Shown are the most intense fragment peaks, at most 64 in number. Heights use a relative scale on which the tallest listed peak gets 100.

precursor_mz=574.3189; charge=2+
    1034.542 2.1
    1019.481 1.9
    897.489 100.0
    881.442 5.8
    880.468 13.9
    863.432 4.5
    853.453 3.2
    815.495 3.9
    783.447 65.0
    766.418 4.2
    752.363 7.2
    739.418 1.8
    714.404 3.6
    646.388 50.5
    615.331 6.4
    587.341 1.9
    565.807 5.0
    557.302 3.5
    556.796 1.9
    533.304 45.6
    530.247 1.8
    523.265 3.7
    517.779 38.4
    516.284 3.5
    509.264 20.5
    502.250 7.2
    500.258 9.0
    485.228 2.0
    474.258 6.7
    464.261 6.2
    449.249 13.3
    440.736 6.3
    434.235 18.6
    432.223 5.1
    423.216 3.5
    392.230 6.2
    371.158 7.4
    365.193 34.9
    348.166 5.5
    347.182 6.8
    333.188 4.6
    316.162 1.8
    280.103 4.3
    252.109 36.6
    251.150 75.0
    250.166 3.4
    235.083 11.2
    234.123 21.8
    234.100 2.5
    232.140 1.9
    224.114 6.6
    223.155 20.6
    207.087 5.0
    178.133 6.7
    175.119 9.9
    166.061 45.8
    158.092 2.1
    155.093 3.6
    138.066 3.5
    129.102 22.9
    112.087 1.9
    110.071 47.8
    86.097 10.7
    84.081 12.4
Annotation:
175.119,y1 +R
232.140,y2 +G
333.188,y3 +T
434.235,y4 +T
533.304,y5 +V
646.388,y6 +L
783.447,y7 +H
392.230,y7++
897.489,y8 +N
449.249,y8++
1034.542,y9 +H
517.779,y9++
251.150,b2 +IH
365.193,b3 +N
502.250,b4 +H
615.331,b5 +L
714.404,b6 +V
158.092,y1-NH3
316.162,y3-NH3
766.418,y7-NH3
880.468,y8-NH3
440.736,y8-NH3++
509.264,y9-NH3++
347.182,b3-H2O
348.166,b3-NH3
485.228,b4-NH3
223.155,a2
474.258,a4
587.341,a5
565.807,prec-NH3++
224.114,int. HN-CO
252.109,int. HN
464.261,int. NHLV
86.097,imm. L/I
110.071,imm. H
112.087,imm. R-NH3
Call: IHNHLVTTGR
Confidence: 99%
Chemical formula: C49H82N18O14
Theoretical neutral mass: 1146.6258 Da
Precursor error: -2.2 ppm
Share of listed intensity explained: 77%
Measured neutral mass: 1146.623 Da
Residues whose order the peaks leave open: none

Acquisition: Species: Mytilus edulis. Sample details: material: digestive gland mitochondria; extract: phosphoprotein enrichment; treatment: normoxic control. Peptides were produced with trypsin as the protease. The data come from Q Exactive.